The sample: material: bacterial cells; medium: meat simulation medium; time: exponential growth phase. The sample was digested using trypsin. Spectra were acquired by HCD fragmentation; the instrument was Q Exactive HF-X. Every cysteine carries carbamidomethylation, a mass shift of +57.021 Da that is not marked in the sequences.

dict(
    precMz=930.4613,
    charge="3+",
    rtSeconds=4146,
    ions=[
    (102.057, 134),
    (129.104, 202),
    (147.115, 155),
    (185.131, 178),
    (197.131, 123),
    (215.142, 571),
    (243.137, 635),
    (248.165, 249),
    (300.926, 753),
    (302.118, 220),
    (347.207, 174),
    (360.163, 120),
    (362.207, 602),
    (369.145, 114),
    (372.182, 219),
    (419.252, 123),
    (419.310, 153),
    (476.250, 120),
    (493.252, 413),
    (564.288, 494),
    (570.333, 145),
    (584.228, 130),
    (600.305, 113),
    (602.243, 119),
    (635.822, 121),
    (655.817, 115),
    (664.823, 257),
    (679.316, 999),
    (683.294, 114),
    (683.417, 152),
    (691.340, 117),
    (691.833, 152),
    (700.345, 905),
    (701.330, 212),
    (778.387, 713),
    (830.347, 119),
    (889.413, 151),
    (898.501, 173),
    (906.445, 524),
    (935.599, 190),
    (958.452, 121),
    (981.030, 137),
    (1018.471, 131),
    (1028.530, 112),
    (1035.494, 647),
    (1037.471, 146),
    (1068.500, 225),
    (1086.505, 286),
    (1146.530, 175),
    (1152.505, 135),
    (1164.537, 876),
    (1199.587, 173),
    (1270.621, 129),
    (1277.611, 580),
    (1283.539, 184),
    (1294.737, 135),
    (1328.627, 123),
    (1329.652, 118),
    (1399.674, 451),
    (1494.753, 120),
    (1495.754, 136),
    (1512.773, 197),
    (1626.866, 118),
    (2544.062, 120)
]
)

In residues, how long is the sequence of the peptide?
It contains 24 residues.

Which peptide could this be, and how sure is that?
EIEDDVEKQIEAILEEQVDAMNTK (prob. 99%)

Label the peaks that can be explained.
102.057	a(1)
129.104	y(1)-H2O
147.115	y(1)
185.131	internal-AI
215.142	a(2)
243.137	b(2)
248.165	y(2)
362.207	y(3)
372.182	b(3)
493.252	y(4)
564.288	y(5)
584.228	b(5)-H2O
600.305	b(10)(2+)
602.243	b(5)
655.817	b(11)-H2O(2+)
664.823	b(11)(2+)
679.316	y(6)
683.294	b(6)-H2O
691.340	b(12)-H2O(2+)
691.833	b(12)-NH3(2+)
700.345	b(12)(2+)
778.387	y(7)
830.347	b(7)
889.413	y(8)-NH3
906.445	y(8)
958.452	b(8)
1018.471	y(9)-NH3
1035.494	y(9)
1068.500	b(9)-H2O
1086.505	b(9)
1146.530	y(10)-H2O
1164.537	y(10)
1199.587	b(10)
1277.611	y(11)
1328.627	b(11)
1399.674	b(12)
1494.753	b(13)-H2O
1495.754	b(13)-NH3
1512.773	b(13)

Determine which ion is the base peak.
The signal at m/z 679.316 corresponds to y(6), namely the last 6 residues (DAMNTK), charge 1+.

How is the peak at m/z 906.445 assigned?
The ion y(8) gives the peak at m/z 906.445; it corresponds to the last 8 residues (QVDAMNTK), charge 1+.

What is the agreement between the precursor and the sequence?
A theoretical m/z of 930.4514 puts the error at +10.6 ppm.

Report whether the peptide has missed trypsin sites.
The peptide has 1, after K8.